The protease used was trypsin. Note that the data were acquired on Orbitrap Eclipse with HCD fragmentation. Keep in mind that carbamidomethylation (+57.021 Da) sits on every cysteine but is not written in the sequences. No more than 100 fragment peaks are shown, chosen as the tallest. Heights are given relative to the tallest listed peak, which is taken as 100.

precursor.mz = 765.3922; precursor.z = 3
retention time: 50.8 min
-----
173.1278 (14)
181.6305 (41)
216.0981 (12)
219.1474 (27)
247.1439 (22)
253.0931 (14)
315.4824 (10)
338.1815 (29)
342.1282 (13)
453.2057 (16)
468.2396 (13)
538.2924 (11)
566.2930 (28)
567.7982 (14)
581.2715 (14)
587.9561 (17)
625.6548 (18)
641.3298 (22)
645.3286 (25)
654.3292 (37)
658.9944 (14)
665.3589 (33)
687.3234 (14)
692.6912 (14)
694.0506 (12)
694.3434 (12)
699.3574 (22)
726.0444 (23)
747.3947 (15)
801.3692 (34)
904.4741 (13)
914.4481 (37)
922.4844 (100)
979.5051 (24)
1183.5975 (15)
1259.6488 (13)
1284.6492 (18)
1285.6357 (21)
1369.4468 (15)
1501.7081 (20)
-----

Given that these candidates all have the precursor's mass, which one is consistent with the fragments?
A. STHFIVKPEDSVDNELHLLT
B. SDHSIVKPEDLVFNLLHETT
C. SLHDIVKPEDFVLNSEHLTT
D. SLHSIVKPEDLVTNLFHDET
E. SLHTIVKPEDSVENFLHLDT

C - SLHDIVKPEDFVLNSEHLTT. Matches (b and y ions) = 0 for A, 1 for B, 11 for C, 2 for D and 1 for E.

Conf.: 0.99
Fragment assignments: a2 173.1278, b3 338.1815, int. PED 342.1282, b4 453.2057, a5 538.2924, b5 566.2930, b10 2+ 567.7982, b11 2+ 641.3298, b6 665.3589, y6 687.3234, b13 2+ 747.3947, y7 801.3692, y8 914.4481, y13 1501.7081